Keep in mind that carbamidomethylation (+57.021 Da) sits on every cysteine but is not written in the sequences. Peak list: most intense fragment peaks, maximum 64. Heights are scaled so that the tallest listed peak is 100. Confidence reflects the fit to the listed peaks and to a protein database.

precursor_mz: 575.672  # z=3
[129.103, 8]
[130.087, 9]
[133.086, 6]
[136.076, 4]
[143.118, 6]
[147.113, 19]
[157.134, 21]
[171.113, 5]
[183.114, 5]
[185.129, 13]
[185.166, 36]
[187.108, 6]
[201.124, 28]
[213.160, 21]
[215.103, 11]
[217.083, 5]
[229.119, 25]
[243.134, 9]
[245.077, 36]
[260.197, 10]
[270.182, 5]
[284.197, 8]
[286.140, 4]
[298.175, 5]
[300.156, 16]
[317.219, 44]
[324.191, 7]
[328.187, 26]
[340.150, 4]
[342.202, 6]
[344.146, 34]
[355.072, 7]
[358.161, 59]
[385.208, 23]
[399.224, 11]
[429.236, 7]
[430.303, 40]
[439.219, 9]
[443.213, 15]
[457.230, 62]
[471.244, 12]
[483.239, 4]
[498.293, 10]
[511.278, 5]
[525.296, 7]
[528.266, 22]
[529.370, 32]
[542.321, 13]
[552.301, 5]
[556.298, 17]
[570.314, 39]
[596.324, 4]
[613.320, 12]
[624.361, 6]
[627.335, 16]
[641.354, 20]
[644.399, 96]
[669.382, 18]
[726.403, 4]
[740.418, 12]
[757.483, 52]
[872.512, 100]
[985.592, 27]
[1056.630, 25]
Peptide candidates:
  LVDELVALDIDVLGIK (confidence 99%)
Mods: none | Molecular formula: C79H137N17O25 | Calculated mass: 1723.9972 Da | Matched intensity: 86% | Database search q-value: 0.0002 | From protein: Pyruvate carboxylase (SMACR_05967, A0A8S8ZUM7) | Residues: 698-713 | Order not fixed by the main ion series: L1-V2
Annotated peaks:
y1-H2O 129.103
y1-NH3 130.087
internal-VA-CO 143.118
y1 147.113
internal-AL-CO 157.134
internal-VA 171.113
internal-AL 185.129
a2 185.166
internal-VD-CO 187.108
internal-LD-CO 201.124
b2 213.160
internal-VD 215.103
internal-DE-CO 217.083
internal-LD 229.119
internal-EL 243.134
internal-DE 245.077
y2 260.197
internal-VLG 270.182
internal-LVA 284.197
internal-ALD 300.156
y3 317.219
internal-ELV-H2O 324.191
b3 328.187
internal-DEL-H2O 340.150
internal-ELV 342.202
internal-VDE 344.146
internal-DEL 358.161
internal-DVLG 385.208
internal-VALD 399.224
a4 429.236
y4 430.303
b4-H2O 439.219
internal-DIDV 443.213
b4 457.230
y5 529.370
a5 542.321
b5-H2O 552.301
b5 570.314
y6 644.399
b6 669.382
b7 740.418
y7 757.483
y8 872.512
y9 985.592
y10 1056.630

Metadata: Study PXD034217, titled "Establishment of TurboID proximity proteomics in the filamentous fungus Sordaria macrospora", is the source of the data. Sample source (organism): Sordaria macrospora. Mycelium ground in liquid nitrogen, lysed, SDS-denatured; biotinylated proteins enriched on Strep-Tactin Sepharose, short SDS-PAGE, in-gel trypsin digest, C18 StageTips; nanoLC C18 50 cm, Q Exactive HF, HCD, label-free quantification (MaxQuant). Recorded for this sample: material: mycelium; medium: Sordaria Westergaard's medium with 50 nM biotin and 40 mg/L arginine; time: 4 days growth; treatment: biotin boost 10 µM, 30 min; extract: biotin affinity purification (Strep-Tactin). The protease used was trypsin. The instrument used was Q Exactive HF. Note that fragments of known charge are reported as if singly charged.